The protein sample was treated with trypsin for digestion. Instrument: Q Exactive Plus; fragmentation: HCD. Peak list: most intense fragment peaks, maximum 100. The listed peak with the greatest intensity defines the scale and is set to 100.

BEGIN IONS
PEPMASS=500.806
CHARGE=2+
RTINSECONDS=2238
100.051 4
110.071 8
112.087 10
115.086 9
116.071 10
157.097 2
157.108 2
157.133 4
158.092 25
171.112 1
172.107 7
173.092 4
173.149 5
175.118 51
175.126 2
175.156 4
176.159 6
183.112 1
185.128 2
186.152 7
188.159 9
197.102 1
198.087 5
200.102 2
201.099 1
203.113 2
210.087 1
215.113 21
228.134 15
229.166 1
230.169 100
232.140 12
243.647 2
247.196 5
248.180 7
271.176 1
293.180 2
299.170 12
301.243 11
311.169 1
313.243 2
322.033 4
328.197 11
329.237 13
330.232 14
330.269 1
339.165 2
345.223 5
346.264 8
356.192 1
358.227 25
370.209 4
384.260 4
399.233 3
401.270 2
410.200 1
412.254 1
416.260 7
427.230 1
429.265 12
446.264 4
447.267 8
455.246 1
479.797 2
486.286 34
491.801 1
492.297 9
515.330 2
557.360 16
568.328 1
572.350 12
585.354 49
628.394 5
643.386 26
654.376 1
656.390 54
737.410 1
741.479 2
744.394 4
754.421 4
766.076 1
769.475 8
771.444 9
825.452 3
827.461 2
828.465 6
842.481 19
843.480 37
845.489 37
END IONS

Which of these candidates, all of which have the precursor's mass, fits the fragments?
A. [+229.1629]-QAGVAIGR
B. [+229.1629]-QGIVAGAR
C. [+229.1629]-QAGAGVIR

Answer: A

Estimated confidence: near certain, 99%
Fragment annotation:
230.169,whole tag
656.390,b5
175.118,y1
585.354,b4
486.286,b3
643.386,y7
158.092,y1-NH3
358.227,b1
215.113,y2-NH3
557.360,a4
228.134,AGV internal
330.232,a1
299.170,AGVA internal
429.265,b2
572.350,y6
232.140,y2
328.197,y3-NH3
112.087,imm R-NH3
492.297,prec-NH3²⁺
769.475,b6
416.260,y4
628.394,a5
345.223,y3
157.133,AI-CO internal
399.233,y4-NH3
401.270,a2
185.128,AI internal
515.330,y5
157.097,GV internal
157.108,y1-H2O
741.479,a6
171.112,VA internal
491.801,prec-H2O²⁺
568.328,b4-NH3